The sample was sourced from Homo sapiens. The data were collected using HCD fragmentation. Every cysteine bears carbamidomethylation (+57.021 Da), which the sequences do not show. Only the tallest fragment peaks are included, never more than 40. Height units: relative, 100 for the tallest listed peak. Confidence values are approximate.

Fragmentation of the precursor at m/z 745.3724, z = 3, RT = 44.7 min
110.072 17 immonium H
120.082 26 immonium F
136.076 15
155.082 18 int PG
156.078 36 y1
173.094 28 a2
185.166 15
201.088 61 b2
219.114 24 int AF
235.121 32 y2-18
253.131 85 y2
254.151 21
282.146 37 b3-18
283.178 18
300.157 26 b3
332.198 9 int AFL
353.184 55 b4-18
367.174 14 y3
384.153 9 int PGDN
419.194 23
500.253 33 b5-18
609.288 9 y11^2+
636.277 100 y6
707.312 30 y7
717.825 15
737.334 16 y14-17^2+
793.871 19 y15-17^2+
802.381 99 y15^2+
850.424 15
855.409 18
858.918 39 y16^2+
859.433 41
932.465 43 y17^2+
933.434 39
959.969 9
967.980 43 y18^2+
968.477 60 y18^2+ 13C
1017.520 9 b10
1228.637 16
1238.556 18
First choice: EAVAFLLGTDRQPEAPGDNPH
Certainty: 0.99
Next best: none
Formula: C97H148N28O33; Mass error: +8.5 ppm; Share of listed intensity explained: 79%; From protein: FHF complex subunit HOOK-interacting protein 2B (FHIP2B, Q86V87); Species: Homo sapiens; Neutral mass: 2233.095 Da; Order not shown by the fragments: E1-A2, L7-D10, R11-E14, P16-D18